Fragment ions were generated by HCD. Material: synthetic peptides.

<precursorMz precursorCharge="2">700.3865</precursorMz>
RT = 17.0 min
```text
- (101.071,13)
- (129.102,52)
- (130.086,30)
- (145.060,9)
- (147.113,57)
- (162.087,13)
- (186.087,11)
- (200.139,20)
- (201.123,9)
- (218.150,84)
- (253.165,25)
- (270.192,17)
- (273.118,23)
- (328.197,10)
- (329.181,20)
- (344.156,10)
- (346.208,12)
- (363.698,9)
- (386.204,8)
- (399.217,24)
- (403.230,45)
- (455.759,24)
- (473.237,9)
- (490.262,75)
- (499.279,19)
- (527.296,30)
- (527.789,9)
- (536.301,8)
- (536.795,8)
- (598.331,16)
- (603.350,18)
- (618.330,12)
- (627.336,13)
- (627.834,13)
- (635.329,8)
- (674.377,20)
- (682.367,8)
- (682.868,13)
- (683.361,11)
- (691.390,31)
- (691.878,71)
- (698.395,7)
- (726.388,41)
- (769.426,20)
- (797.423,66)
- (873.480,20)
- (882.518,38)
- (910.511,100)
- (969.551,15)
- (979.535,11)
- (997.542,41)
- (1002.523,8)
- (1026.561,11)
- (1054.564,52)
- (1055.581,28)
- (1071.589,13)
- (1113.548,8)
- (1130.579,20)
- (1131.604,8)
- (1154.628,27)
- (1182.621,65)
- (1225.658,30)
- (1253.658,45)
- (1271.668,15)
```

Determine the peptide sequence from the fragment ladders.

Neutral precursor mass: 1398.758 Da, from m/z 700.3865 at charge 2+.

y ions in order from the C-terminus, measured from water plus a proton (19.018):
y1 147.113: +128.095 = K
y2 218.150: +71.037 = A
y3 346.208: +128.058 = Q
y4 403.230: +57.022 = G
y5 490.262: +87.032 = S
y6 603.350: +113.088 = L/I
y7 674.377: +71.027 = A
y9 873.480: +199.103 = possibly A + Q (order not shown)
y10 1002.523: +129.043 = E
y11 1130.579: +128.056 = Q
Subtracting the last y ion from MH+: 269.19 = possibly L/I + R (order not shown)

In the b series, reading runs from the N-terminus and begins at a proton (1.007):
b2 270.192: +269.185 = possibly L/I + R (order not shown)
b4 527.296: +257.104 = possibly A + W, or E + Q (order not shown)
b5 598.331: +71.035 = A
b6 726.388: +128.057 = Q
b7 797.423: +71.035 = A
b8 910.511: +113.088 = L/I
b9 997.542: +87.031 = S
b10 1054.564: +57.022 = G
b11 1182.621: +128.057 = Q
b12 1253.658: +71.037 = A
What remains between the final b ion and the whole peptide (MH+, less water)? 128.10 = K

So far the sequence reads [269.185 Da]QEAQALSGQAK, with masses in place of the unread parts. I and L are not distinguished.

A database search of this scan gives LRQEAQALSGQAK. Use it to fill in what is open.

269.185 = LR (calculated 269.185)
Calculated mass 1398.758 Da; observed 1398.758 Da.

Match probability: 0.99
Ions assigned: 910.511 b8, 218.150 y2, 490.262 y5, 691.878 precursor-NH3++, 797.423 b7, 1182.621 b11, 147.113 y1, 129.102 y1-H2O, 1054.564 b10, 403.230 y4, 1253.658 b12, 726.388 b6, 997.542 b9, 882.518 a8, 1225.658 a12, 130.086 y1-NH3, 527.296 b4, 1154.628 a11, 253.165 b2-NH3, 399.217 b7++, 455.759 b8++, 273.118 internal SGQ, 769.426 a7, 873.480 y9, 1130.579 y11, 674.377 y7, 200.139 y2-H2O, 329.181 y3-NH3, 499.279 b9++, 603.350 y6, 270.192 b2, 598.331 b5, 969.551 a9, 101.071 Q immonium, 627.834 b12++ isotope, 627.336 b12++, 346.208 y3, 618.330 b12-H2O++, 186.087 internal GQ, 979.535 b9-H2O, 344.156 internal SGQA, 328.197 y3-H2O, 473.237 y5-NH3, 363.698 b6++, 527.789 b10++, 145.060 internal SG, 201.123 y2-NH3, 1113.548 y11-NH3, 1002.523 y10, 635.329 y12-NH3++, 386.204 y4-NH3, 698.395 a6